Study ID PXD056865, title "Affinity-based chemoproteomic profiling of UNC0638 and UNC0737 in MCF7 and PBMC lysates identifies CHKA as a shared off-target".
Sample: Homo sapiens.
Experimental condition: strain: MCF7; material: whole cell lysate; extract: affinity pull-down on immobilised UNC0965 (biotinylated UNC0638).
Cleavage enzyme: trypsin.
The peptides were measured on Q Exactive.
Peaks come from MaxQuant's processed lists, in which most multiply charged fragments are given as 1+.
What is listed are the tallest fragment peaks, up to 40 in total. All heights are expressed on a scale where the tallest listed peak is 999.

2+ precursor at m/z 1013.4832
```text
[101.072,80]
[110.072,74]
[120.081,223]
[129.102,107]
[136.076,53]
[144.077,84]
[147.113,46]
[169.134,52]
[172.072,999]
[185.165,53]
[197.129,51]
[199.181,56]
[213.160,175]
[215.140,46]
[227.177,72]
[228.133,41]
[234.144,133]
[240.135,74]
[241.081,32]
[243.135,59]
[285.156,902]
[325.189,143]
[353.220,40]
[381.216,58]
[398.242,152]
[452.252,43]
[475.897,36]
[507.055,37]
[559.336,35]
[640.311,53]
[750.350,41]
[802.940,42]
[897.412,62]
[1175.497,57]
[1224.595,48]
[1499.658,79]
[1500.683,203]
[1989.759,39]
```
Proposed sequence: (+43.01)-QLIEPVQYDEQGMAFSK - fairly confident
Calculated mass: 2024.9513 Da; Protein match: Small ribosomal subunit protein uS9m (MRPS9, P82933); Position in protein: 255-271; Neutral mass: 2024.952 Da; Order not fixed by the main ion series: P5-Q7, Y8-D9, E10-Q11, G12-M13
What each peak is:
* 101.072 = immonium Q
* 120.081 = immonium F
* 129.102 = y1-H2O
* 136.076 = immonium Y
* 144.077 = a1
* 147.113 = y1
* 169.134 = int(PV-CO)
* 172.072 = b1
* 197.129 = int(PV)
* 199.181 = int(LI-CO)
* 215.140 = int(IE-CO)
* 227.177 = int(LI)
* 228.133 = int(VQ)
* 234.144 = y2
* 243.135 = int(IE)
* 285.156 = b2
* 325.189 = int(PVQ)
* 381.216 = y3
* 398.242 = b3
* 452.252 = y4
* 640.311 = y6
* 750.350 = y13(2+)
* 897.412 = y8
* 1175.497 = y10
* 1499.658 = y13